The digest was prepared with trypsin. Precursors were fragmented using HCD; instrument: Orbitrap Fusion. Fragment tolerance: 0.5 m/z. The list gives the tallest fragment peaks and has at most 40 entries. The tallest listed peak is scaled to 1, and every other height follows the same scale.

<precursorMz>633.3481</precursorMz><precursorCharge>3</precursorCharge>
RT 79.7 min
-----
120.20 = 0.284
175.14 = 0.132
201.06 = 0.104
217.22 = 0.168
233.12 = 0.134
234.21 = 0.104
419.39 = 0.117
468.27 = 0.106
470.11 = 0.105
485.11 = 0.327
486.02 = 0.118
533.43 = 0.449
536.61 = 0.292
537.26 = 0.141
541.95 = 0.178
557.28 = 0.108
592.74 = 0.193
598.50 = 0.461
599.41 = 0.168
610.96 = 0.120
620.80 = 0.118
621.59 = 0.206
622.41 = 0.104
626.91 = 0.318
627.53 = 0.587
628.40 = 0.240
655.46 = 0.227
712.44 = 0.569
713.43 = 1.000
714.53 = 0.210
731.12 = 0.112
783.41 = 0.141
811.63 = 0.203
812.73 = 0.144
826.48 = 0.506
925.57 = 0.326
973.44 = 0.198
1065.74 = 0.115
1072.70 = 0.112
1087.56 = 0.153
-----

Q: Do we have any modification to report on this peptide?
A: No.

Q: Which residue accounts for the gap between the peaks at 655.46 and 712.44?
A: It works out to 56.98, which fits glycine (G) (residue mass 57.02).

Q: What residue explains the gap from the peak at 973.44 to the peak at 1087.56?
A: For a gap of 114.12, the match is asparagine (N), with residue mass 114.04.

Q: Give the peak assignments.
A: 175.14 is y1; 485.11 is y3; 598.50 is y4; 713.43 is y5; 826.48 is y6; 973.44 is y7; 1087.56 is y8; 655.46 is b6; 712.44 is b7; 811.63 is b8; 925.57 is b9; 1072.70 is b10; 537.26 is b10 2+; 468.27 is b4-NH3 or y3-NH3; 627.53 is precursor-H2O 3+; 120.20 is immonium F; 486.02 is y3 iso1; 599.41 is y4 iso1; 714.53 is y5 iso1

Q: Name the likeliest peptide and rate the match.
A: VRQTAVGVNFIDIYFR (prob. 0.99)

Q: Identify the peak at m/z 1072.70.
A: The peak at m/z 1072.70 is b10: the first 10 residues (VRQTAVGVNF), charge 1+.

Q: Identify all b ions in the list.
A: b6, b7, b8, b9 and b10.

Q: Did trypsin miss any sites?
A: Yes, 1: after R2.

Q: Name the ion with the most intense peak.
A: m/z 713.43 is assigned as y5, that is, the last 5 residues (DIYFR), charge 1+.